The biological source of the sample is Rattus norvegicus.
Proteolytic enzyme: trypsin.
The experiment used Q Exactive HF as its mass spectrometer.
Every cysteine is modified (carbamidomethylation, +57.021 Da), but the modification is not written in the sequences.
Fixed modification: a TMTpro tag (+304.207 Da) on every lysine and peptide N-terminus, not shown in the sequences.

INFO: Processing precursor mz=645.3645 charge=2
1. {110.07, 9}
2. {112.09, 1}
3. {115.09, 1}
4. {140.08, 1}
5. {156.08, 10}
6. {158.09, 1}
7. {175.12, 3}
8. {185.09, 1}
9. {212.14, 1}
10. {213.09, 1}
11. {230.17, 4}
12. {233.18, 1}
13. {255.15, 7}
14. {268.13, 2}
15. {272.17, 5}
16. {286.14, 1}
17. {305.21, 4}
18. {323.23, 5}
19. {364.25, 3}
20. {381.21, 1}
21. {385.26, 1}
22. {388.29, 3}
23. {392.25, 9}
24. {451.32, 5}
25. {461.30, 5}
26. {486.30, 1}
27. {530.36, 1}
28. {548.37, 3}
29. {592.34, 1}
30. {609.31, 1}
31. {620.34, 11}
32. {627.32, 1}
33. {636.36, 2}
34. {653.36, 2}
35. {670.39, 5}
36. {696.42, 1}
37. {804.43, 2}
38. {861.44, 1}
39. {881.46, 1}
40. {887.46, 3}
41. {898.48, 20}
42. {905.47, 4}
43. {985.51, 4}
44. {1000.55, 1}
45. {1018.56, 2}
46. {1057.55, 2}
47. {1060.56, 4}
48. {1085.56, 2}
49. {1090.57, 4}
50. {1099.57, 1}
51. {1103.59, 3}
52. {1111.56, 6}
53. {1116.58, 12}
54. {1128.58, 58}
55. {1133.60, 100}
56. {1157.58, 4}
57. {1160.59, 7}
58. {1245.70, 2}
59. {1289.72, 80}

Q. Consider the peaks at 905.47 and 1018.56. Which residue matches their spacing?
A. Peak-to-peak difference 113.09; matches leucine or isoleucine (L/I), residue mass 113.08.

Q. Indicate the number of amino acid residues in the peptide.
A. The peptide is 9 residues long.

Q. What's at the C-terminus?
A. It is arginine (R).

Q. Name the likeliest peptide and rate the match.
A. SPMPSTLPR (confident)

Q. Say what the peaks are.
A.
precursor: 1289.72
y8: 898.48
b3: 620.34
b1: 392.25
y2-NH3: 255.15
y2: 272.17
a2: 461.30
y6: 670.39
cleaved tag: 305.21
b6: 905.47
b6-H2O: 887.46
y1: 175.12
a1: 364.25
b7: 1018.56
internal-PST-H2O: 268.13
precursor-H2O²⁺: 636.36
y6-NH3: 653.36
b5: 804.43
a3: 592.34
b7-H2O: 1000.55
y1-NH3: 158.09
internal-PMPSTL: 627.32
y8-NH3: 881.46
y4: 486.30
immonium R-NH3: 112.09
y3: 385.26
internal-PST: 286.14

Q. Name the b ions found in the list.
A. b1, b3, b5, b6 and b7.

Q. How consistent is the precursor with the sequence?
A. Using the theoretical m/z of 645.3640, one obtains an error of +0.8 ppm.

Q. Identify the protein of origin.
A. Rho GTPase activating protein 32 (Arhgap32, A0ABK0LN08), residues 1260 to 1268; number of other genes with the same peptide: 1.